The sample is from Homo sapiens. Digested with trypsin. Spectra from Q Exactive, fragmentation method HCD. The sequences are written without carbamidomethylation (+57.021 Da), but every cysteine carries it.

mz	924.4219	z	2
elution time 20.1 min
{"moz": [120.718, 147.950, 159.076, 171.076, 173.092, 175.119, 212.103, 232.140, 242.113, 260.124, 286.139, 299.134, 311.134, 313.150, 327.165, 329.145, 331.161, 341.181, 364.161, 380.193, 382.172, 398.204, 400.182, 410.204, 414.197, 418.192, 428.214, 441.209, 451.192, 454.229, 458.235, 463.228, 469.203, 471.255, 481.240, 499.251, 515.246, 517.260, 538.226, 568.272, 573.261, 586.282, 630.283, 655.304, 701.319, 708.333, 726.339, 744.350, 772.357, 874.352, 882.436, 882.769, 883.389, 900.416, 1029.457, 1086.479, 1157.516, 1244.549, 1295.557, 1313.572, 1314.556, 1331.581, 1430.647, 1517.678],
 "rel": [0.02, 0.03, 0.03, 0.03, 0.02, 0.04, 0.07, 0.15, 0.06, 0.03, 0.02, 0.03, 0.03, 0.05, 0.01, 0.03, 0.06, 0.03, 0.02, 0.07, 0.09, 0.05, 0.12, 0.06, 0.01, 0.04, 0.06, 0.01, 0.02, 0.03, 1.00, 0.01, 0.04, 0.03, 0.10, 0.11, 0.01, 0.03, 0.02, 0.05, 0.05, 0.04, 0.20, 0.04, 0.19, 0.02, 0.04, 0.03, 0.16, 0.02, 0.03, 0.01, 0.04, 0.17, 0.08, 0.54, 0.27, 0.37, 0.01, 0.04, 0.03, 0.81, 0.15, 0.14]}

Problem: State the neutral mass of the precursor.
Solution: The calculation (m/z − 1.00728) × 2 returns 1846.829 Da.

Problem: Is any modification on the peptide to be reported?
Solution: The answer is no.

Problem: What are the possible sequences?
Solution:
#1 ASATSVSSAGEQAAGDPEGR (0.99)

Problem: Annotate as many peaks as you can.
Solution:
* 458.24 = y4+
* 1331.58 = y14+
* 1086.48 = y11+
* 1244.55 = y13+
* 1157.52 = y12+
* 630.28 = y6+
* 701.32 = y7+
* 900.42 = y9+
* 772.36 = y8+
* 232.14 = y2+
* 1430.65 = y15+
* 1517.68 = y16+
* 400.18 = b5-H2O+
* 499.25 = b6-H2O+
* 1029.46 = y10+
* 212.10 = b3-H2O+
* 242.11 = int. SAT-H2O
* 331.16 = b4+
* 573.26 = y5+
* 313.15 = b4-H2O+
* 418.19 = b5+
* 1313.57 = y14-H2O+
* 586.28 = b7-H2O+
* 883.39 = y9-NH3+
* 175.12 = y1+
* 311.13 = int. EQA-H2O
* 744.35 = b9-H2O+
* 260.12 = int. SAT
* 1314.56 = y14-NH3+
* 517.26 = b6+
* 159.08 = b2+
* 329.15 = int. EQA
* 173.09 = int. AT
* 441.21 = y4-NH3+

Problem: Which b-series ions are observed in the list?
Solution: b2, b4, b5 and b6.